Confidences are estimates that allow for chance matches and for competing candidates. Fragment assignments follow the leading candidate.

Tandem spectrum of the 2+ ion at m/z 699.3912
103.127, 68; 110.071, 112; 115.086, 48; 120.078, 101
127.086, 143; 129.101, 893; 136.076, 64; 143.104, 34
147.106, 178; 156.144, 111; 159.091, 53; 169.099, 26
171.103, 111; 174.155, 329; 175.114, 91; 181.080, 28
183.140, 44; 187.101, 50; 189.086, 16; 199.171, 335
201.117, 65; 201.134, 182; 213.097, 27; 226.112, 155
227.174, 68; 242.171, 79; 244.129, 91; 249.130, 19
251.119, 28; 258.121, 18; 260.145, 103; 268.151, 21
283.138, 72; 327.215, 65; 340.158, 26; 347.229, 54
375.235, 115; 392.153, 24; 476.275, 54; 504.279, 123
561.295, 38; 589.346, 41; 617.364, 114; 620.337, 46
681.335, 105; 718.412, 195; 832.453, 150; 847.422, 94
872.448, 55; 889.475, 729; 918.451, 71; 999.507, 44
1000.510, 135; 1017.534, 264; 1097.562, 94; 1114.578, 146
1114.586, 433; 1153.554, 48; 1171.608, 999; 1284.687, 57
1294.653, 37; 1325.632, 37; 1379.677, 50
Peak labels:
375.235 → y(3)
504.279 → y(4)
617.364 → y(5)
718.412 → y(6)
832.453 → y(7)
889.475 → y(8)
1017.534 → y(9)
1114.586 → y(10)
1171.608 → y(11)
1284.687 → y(12)
227.174 → b(2)
872.448 → y(8)-NH3
1000.510 → y(9)-NH3
1097.562 → y(10)-NH3
283.138 → internal-GPQ
Candidate: IIGPQGNTIESIR
How sure: 0.99
Other possibilities: none close
Mods: none
Theoretical neutral mass: 1396.7674 Da
Share of listed intensity explained: 44%
Bonds covered: 10 of 12
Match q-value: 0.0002
Order taken from the database: S11-R13

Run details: The digest was prepared with trypsin.